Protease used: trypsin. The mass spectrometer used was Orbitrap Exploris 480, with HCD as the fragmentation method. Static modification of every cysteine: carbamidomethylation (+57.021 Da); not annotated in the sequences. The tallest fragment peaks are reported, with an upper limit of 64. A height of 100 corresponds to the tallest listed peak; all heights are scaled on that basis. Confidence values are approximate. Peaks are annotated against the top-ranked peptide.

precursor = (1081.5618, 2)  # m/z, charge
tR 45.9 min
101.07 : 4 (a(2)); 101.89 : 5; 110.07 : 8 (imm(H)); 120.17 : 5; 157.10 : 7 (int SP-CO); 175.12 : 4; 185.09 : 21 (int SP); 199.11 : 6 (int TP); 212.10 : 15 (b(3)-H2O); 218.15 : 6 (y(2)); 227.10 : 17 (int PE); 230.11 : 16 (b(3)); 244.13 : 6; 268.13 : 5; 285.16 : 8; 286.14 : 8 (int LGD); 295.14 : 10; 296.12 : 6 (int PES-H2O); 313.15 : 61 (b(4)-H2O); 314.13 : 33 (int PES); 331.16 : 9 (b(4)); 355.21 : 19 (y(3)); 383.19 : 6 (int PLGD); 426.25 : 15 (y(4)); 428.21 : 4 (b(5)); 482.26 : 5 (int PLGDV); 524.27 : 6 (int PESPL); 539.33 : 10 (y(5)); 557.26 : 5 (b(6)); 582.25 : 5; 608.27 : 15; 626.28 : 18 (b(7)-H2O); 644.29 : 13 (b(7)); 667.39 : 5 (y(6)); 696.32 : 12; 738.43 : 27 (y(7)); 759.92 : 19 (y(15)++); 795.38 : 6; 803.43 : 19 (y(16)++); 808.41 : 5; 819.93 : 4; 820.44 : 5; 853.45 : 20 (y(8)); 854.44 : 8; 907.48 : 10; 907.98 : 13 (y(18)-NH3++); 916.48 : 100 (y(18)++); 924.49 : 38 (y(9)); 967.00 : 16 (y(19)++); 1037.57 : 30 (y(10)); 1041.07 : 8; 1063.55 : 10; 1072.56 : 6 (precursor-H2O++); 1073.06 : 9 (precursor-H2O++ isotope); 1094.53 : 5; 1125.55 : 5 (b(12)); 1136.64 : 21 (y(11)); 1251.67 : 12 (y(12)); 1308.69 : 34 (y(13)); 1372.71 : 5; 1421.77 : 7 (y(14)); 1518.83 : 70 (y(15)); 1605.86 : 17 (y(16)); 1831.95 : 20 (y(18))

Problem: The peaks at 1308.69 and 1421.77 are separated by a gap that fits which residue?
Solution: Gap: 113.08 | Match: leucine or isoleucine (L/I) | Residue mass: 113.08

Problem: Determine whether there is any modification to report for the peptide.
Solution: None to report.

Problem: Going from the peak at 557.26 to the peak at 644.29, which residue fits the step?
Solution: Observed difference: 87.03. Matching residue: serine (S). Residue mass: 87.03.

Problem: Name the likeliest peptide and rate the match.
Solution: GATTPESPLGDVIADAQLAHAK, very strong

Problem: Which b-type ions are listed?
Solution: b3, b4, b5, b6, b7 and b12.